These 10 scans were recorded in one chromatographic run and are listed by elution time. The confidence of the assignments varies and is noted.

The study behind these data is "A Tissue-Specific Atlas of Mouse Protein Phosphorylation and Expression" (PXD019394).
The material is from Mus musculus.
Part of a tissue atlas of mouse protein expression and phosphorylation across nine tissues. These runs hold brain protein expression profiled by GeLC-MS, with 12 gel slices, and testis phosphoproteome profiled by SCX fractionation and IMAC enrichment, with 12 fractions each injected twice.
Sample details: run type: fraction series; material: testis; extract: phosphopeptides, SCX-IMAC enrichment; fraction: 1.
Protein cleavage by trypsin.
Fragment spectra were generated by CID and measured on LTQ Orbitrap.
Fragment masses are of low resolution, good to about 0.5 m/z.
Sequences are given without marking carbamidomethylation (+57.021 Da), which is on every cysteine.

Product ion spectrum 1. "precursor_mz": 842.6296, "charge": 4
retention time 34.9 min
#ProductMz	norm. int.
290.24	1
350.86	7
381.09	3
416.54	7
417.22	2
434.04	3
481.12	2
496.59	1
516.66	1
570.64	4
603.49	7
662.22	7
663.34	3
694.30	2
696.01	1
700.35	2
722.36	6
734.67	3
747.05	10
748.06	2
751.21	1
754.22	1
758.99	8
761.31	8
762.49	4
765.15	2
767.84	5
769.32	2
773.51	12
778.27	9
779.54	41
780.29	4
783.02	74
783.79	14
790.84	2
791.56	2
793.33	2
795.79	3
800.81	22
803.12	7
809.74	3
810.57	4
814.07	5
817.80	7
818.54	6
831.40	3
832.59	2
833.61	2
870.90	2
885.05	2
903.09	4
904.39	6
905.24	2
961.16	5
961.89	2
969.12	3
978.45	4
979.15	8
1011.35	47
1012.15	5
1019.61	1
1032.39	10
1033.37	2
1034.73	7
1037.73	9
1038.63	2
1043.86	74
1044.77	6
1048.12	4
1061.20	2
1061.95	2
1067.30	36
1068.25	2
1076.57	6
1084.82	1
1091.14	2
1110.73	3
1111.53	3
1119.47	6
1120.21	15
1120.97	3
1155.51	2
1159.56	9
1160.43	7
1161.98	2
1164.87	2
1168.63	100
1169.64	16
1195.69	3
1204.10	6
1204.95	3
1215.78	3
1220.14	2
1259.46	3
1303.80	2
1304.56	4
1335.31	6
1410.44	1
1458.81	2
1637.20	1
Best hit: PAAPPPMVAEAPSGGTEPGSEGERAEDS[Phospho]GQRPR 75%; alternatively PAAPPPMVAEAPSGGTEPGS[Phospho]EGERAEDSGQRPR 25%
Same sequence; the site is what is uncertain.
Explained peaks (top candidate): 780.29 is y6, 904.39 is y16^2, 969.12 is y17^2, 1048.12 is y19^2, 1076.57 is y20^2, 1120.21 is y21^2, 747.05 is y21^3, 1168.63 is y22^2, 779.54 is y22^3, 1204.10 is y23^2, 1011.35 is y29^3, 1043.86 is y30^3, 1067.30 is y31^3, 434.04 is b5, 662.22 is b7, 761.31 is b8, 1032.39 is b11, 778.27 is y14-H3PO4^2, 1119.47 is y22-H3PO4^2, 1159.56 is y22-H2O^2, 773.51 is y22-H2O^3, 1037.73 is y30-H2O^3 or y30-NH3^3, 663.34 is b7 M+1, 762.49 is b8 M+1, 1033.37 is b11 M+1

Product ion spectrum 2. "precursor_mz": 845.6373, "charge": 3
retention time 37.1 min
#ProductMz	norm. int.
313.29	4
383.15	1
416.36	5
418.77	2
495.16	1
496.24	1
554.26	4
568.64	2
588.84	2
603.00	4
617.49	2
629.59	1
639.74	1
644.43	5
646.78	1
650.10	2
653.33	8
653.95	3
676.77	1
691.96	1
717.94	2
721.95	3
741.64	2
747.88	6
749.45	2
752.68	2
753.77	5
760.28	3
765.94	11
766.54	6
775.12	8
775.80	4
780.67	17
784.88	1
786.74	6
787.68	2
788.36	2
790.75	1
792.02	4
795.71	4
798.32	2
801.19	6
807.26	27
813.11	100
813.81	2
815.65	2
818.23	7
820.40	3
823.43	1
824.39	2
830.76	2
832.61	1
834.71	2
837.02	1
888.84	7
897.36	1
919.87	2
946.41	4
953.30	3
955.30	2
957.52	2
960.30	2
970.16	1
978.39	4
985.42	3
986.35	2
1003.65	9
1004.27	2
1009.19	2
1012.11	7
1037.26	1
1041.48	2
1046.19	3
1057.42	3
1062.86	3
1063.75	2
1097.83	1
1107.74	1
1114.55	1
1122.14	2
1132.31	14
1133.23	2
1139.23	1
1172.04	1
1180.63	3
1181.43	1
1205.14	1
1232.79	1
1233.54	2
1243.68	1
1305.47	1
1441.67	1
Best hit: RRTS[Phospho]S[Phospho]DDES[Phospho]EEDEDDLLQR 50%; alternatively RRT[Phospho]S[Phospho]SDDES[Phospho]EEDEDDLLQR 25%; alternatively RRT[Phospho]SS[Phospho]DDES[Phospho]EEDEDDLLQR 20%
Same sequence; the site is what is uncertain.
Explained peaks (top candidate): 416.36 is y3, 644.43 is y5, 1003.65 is y8, 313.29 is b2, 978.39 is b7, 554.26 is b8^2, 824.39 is b12^2, 888.84 is b13^2, 946.41 is b14^2, 1062.86 is y17-H3PO4^2, 588.84 is b9-H3PO4^2, 1305.47 is b10-H3PO4, 653.33 is b10-H3PO4^2, 775.12 is b12-H3PO4^2, 1132.31 is b18-H3PO4^2 or y9, 813.11 is parent-H3PO4^3

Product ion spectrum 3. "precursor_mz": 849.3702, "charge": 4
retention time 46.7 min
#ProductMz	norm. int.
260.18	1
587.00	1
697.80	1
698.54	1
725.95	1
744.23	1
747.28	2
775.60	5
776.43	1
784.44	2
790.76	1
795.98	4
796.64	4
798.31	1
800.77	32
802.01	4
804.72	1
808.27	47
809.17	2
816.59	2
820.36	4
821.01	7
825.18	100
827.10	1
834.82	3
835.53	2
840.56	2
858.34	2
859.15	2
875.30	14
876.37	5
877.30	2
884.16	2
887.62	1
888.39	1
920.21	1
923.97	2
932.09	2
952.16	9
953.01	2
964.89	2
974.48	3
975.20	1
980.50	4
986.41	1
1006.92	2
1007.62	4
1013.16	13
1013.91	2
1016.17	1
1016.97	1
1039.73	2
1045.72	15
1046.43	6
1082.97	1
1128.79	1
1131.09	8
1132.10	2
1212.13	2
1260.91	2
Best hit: MAAS[Phospho]ASQGGRSGGGGGSSGAGGGPSCGTSSSRSGLLDK selected as M+1 15%; alternatively MAASAS[Phospho]QGGRSGGGGGSSGAGGGPSCGTSSSRSGLLDK selected as M+1 15%; alternatively MAASASQGGRS[Phospho]GGGGGSSGAGGGPSCGTSSSRSGLLDK selected as M+1 10%; alternatively MAASASQGGRSGGGGGS[Phospho]SGAGGGPSCGTSSSRSGLLDK selected as M+1 10%
Same sequence; the site is what is uncertain.
Explained peaks (top candidate): 875.30 is y8, 1013.16 is y22^2, 800.77 is b19^2, 980.50 is b10-NH3, 964.89 is b25-H3PO4^2, 974.48 is b35-H3PO4^3, 876.37 is y8 M+1

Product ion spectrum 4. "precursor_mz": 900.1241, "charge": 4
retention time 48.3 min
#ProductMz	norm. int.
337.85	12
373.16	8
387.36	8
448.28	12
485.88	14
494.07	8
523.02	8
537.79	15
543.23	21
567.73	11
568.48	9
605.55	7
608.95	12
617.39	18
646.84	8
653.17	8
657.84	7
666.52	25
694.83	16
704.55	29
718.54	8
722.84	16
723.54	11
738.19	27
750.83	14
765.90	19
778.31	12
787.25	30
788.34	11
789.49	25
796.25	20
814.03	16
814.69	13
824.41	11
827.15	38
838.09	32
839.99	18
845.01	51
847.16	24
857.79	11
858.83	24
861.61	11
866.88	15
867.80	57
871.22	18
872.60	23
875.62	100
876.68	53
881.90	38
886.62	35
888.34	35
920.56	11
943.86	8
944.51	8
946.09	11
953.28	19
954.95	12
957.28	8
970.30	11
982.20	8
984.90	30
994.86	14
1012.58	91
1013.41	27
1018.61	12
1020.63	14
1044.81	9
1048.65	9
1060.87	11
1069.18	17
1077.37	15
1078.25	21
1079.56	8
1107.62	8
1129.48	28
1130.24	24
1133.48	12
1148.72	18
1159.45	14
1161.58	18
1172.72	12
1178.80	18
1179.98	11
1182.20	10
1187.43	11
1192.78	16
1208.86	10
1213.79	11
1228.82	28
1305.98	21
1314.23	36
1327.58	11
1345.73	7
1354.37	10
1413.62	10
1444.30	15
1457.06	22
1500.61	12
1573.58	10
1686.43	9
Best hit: HGS[Phospho]S[Phospho]RSVVDMDLEDTDDGDDNAPLFYQPGKR selected as M+1 35%; alternatively HGS[Phospho]SRS[Phospho]VVDMDLEDTDDGDDNAPLFYQPGKR selected as M+1 30%; alternatively HGSS[Phospho]RS[Phospho]VVDMDLEDTDDGDDNAPLFYQPGKR selected as M+1 30%
Same sequence; the site is what is uncertain.
Explained peaks (top candidate): 448.28 is y7^2, 789.49 is y14^2, 847.16 is y15^2, 954.95 is y17^2, 1012.58 is y18^2, 1077.37 is y19^2, 718.54 is y19^3, 1133.48 is y20^2, 1314.23 is y23^2, 1413.62 is y25^2, 871.22 is b7, 970.30 is b8, 485.88 is b8^2, 543.23 is b9^2, 608.95 is b10^2, 666.52 is b11^2, 722.84 is b12^2, 1573.58 is b13, 787.25 is b13^2, 845.01 is b14^2, 337.85 is b6-H3PO4^2, 387.36 is b7-H3PO4^2, 494.07 is b9-H3PO4^2, 617.39 is b11-H3PO4^2, 886.62 is b15-H2O^2, 943.86 is b16-H2O^2, 838.09 is y22^3 or y15-H2O^2, 953.28 is b8-NH3 or b16^2, 875.62 is parent-H3PO4^4

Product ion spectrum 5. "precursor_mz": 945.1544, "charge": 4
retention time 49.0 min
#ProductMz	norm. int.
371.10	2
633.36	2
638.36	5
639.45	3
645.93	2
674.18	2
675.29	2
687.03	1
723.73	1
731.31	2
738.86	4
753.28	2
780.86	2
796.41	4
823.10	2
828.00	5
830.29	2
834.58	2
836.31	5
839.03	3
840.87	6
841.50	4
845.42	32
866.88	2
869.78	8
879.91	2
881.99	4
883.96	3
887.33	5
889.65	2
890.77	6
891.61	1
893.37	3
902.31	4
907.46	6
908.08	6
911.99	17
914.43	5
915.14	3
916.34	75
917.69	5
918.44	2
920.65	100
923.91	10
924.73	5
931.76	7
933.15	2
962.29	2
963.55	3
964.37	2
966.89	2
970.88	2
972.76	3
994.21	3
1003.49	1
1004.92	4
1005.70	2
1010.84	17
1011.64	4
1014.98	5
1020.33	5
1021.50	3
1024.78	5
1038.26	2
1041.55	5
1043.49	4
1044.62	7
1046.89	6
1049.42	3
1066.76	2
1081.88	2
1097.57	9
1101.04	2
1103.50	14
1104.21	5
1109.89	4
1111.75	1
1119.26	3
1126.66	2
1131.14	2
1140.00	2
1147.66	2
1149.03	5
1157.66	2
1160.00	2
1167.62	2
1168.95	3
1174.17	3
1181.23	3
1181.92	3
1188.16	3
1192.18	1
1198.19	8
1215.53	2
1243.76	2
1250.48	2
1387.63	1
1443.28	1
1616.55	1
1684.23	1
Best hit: WDS[Phospho]YDNFSGHREDGMEEVVGHTQGPLDGSLYAK selected as M+1 50%; alternatively WDSYDNFS[Phospho]GHREDGMEEVVGHTQGPLDGSLYAK selected as M+1 40%
Same sequence; the site is what is uncertain.
Explained peaks (top candidate): 638.36 is y6, 963.55 is y9, 1044.62 is y20^2, 923.91 is y26^3, 1010.84 is y28^3, 1103.50 is y30^3, 845.42 is b13^2, 1097.57 is y30-H2O^3, 371.10 is b3-H3PO4, 738.86 is b12-H3PO4^2, 796.41 is b13-H3PO4^2, 1215.53 is b21-H3PO4^2, 920.65 is parent-H3PO4^4

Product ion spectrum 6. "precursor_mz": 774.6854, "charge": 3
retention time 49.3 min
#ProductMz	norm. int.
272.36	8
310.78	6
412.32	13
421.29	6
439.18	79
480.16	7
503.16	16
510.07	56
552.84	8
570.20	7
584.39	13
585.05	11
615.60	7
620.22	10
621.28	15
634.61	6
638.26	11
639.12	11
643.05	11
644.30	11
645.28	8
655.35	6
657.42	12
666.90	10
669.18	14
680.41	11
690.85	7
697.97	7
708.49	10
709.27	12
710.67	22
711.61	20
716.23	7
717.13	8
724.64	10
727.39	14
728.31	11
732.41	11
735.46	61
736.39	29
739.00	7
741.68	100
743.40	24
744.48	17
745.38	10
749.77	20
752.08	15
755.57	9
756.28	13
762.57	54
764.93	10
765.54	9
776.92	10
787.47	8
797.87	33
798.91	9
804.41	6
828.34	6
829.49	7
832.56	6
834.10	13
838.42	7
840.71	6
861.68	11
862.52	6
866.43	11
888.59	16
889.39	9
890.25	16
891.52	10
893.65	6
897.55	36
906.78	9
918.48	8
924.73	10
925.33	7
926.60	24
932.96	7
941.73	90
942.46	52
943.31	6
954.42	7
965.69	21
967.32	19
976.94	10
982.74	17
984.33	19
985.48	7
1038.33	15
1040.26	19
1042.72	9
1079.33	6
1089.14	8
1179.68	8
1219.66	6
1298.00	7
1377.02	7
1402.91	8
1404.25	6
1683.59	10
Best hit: LQLDGSLTLNS[Phospho]SSSSLQAS[Phospho]PR selected as M+1 40%; alternatively LQLDGSLTLNSSSS[Phospho]SLQAS[Phospho]PR selected as M+1 20%; alternatively LQLDGSLTLNSS[Phospho]SSSLQAS[Phospho]PR selected as M+1 20%; alternatively LQLDGSLTLNSSS[Phospho]SSLQAS[Phospho]PR selected as M+1 10%
Same sequence; the site is what is uncertain.
Explained peaks (top candidate): 272.36 is y2, 439.18 is y3, 510.07 is y4, 638.26 is y5, 838.42 is y7, 925.33 is y8, 690.85 is y12^2, 797.87 is y14^2, 926.60 is y17^2, 984.33 is y18^2, 727.39 is b7, 828.34 is b8, 655.35 is b12^2, 906.78 is b17^2, 421.29 is y3-H2O, 412.32 is y4-H3PO4, 620.22 is y5-H2O, 621.28 is y5-NH3, 585.05 is y11-H3PO4^2, 776.92 is b15-H2O^2, 932.96 is b18-H2O^2, 897.55 is b17-H2O^2 or y16^2, 941.73 is b9 or b18^2, 741.68 is parent-H3PO4^3

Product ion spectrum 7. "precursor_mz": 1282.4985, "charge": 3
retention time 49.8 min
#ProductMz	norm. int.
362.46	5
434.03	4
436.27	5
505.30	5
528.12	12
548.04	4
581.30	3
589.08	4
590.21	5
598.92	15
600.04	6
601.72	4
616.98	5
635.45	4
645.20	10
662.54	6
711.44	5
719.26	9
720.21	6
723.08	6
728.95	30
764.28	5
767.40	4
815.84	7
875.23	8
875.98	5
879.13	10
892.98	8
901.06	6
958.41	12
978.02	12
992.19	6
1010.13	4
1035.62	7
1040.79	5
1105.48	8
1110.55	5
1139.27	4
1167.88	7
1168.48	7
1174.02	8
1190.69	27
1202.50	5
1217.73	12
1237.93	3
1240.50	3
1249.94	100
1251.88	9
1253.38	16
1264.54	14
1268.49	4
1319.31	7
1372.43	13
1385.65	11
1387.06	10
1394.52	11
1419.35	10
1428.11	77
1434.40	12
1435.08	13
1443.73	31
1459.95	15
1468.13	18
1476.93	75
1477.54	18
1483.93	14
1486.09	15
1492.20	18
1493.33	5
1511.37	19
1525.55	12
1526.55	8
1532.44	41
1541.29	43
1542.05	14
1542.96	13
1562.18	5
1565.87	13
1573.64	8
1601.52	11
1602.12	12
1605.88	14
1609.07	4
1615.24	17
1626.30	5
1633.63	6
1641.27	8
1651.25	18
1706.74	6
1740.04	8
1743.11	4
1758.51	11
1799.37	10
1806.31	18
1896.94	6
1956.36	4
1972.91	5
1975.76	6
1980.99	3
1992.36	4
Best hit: ETDEAAFEPDYNES[Phospho]DS[Phospho]ESNVS[Phospho]VKEEEAVASISK 50%; alternatively ETDEAAFEPDYNES[Phospho]DS[Phospho]ES[Phospho]NVSVKEEEAVASISK 25%; alternatively ETDEAAFEPDYNES[Phospho]DSES[Phospho]NVS[Phospho]VKEEEAVASISK 15%
Same sequence; the site is what is uncertain.
Explained peaks (top candidate): 505.30 is y5, 1190.69 is y11, 728.95 is y13^2, 879.13 is y16^2, 1476.93 is y25^2, 1541.29 is y26^2, 1615.24 is y27^2, 764.28 is b7, 1105.48 is b10, 1268.49 is b11, 1511.37 is b13, 1706.74 is b29^2, 978.02 is y18-H3PO4^2, 1035.62 is y19-H3PO4^2, 1468.13 is y25-H2O^2, 1532.44 is y26-H2O^2, 1799.37 is y31-H2O^2, 528.12 is b5-H2O, 1428.11 is y25-H3PO4^2 or y24^2, 1249.94 is parent-H3PO4^3

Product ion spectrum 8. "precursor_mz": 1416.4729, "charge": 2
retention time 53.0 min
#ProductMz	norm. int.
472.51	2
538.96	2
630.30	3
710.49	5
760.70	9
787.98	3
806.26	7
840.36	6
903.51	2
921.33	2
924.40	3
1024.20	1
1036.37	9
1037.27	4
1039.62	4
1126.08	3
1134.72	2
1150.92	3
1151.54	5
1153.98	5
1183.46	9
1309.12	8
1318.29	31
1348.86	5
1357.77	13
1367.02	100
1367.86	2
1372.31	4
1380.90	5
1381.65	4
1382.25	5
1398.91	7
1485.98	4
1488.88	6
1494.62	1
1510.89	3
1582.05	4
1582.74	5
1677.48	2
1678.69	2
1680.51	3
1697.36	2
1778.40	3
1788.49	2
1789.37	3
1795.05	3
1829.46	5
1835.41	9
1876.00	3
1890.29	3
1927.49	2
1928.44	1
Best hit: YFGFDDLS[Phospho]ES[Phospho]EDDDDDDCQVER selected as M+1 85%; alternatively Y[Phospho]FGFDDLSES[Phospho]EDDDDDDCQVER selected as M+1 5%
Same sequence; the site is what is uncertain.
Mods: phosphorylation on S8 and phosphorylation on S10
Elemental formula: C109H153N27O56P2S
Calculated monoisotopic mass: 2829.9150 Da
Stretches of unproven order: Y1-D5, D6-E9, S10-D13, D17-R22
Explained peaks (top candidate): 806.26 is y6, 921.33 is y7, 1036.37 is y8, 1151.54 is y9, 1677.48 is y13, 630.30 is b5, 1680.51 is b13, 1788.49 is y14-H2O, 1789.37 is y14-NH3, 1183.46 is y19-H3PO4^2, 840.36 is b7-H2O, 1582.74 is b13-H3PO4, 1697.36 is b14-H3PO4, 1927.49 is b16-H3PO4, 1367.02 is parent-H3PO4^2, 1037.27 is y8 M+1, 1928.44 is b16-H3PO4 M+1

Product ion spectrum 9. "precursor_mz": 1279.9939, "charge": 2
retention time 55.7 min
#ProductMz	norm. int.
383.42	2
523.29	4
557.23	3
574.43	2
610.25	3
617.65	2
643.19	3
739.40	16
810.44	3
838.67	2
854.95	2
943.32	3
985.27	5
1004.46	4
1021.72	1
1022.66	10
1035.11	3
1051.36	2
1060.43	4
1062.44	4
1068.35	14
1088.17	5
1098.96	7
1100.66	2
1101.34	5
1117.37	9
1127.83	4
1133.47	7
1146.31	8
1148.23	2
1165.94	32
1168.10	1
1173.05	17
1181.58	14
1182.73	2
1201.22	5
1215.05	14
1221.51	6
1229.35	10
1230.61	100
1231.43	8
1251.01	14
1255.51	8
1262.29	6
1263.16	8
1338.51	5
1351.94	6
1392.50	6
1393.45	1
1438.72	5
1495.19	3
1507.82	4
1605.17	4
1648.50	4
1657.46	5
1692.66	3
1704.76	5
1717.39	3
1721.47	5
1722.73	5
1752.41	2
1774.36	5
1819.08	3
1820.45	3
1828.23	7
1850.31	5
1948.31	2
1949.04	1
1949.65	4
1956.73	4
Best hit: VQLNFS[Phospho]DS[Phospho]DYEDFVESTQM[Oxidation]K selected as M+1 90%
Mods: phosphorylation on S6, phosphorylation on S8 and oxidation on M19
Elemental formula: C103H154N24O46P2S
Calculated monoisotopic mass: 2556.9645 Da
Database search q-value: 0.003
Stretches of unproven order: V1-Q2, L3-F5, S6-S8, E11-D12, F13-V14, T17-K20
Explained peaks: 523.29 is y4, 610.25 is y5, 739.40 is y6, 985.27 is y8, 1229.35 is y10, 1392.50 is y11, 1956.73 is y15, 1165.94 is y18^2, 1051.36 is b8, 1657.46 is y13-NH3, 1060.43 is y17-H3PO4^2, 1117.37 is y18-H3PO4^2, 1068.35 is b9-H3PO4, 1148.23 is b9-H2O, 1721.47 is b14-H3PO4, 1230.61 is parent-H3PO4^2, 1393.45 is y11 M+1

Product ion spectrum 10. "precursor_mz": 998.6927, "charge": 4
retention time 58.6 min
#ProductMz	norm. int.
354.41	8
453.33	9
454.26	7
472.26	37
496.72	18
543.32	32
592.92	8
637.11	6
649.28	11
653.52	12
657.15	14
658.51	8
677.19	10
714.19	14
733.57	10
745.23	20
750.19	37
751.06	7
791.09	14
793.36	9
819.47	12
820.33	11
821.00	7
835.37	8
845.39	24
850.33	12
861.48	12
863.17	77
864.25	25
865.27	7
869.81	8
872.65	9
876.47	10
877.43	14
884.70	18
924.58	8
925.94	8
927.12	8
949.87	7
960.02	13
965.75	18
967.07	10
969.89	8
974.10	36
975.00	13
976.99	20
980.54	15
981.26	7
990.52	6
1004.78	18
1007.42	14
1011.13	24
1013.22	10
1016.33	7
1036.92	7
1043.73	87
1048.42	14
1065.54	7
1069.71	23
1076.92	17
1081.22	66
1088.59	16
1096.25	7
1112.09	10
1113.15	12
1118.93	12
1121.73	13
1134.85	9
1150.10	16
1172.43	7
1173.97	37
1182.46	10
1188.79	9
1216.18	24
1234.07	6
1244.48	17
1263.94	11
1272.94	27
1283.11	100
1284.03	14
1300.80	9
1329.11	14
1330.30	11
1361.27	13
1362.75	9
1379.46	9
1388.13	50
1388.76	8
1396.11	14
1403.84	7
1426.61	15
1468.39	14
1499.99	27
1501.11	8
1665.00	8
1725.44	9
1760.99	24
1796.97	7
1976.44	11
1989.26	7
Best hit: VLTCYLLPQQPLPSLEDAGQQS[Phospho]S[Phospho]PSESCSDAPLSR selected as M+1 70%; alternatively VLTCYLLPQQPLPSLEDAGQQSS[Phospho]PS[Phospho]ESCSDAPLSR selected as M+1 15%; alternatively VLTCYLLPQQPLPSLEDAGQQS[Phospho]SPS[Phospho]ESCSDAPLSR selected as M+1 5%
Same sequence; the site is what is uncertain.
Explained peaks (top candidate): 472.26 is y4, 543.32 is y5, 745.23 is y7, 453.33 is y8^2, 496.72 is y9^2, 976.99 is y17^2, 1069.71 is y19^2, 1134.85 is y20^2, 1283.11 is y23^2, 1388.13 is y25^2, 637.11 is b5, 750.19 is b6, 863.17 is b7, 1088.59 is b9, 1426.61 is b12, 1048.42 is b19^2, 1499.99 is b26^2, 1234.07 is y23-H3PO4^2, 845.39 is b7-H2O, 974.10 is parent-H3PO4^4, 751.06 is b6 M+1, 864.25 is b7 M+1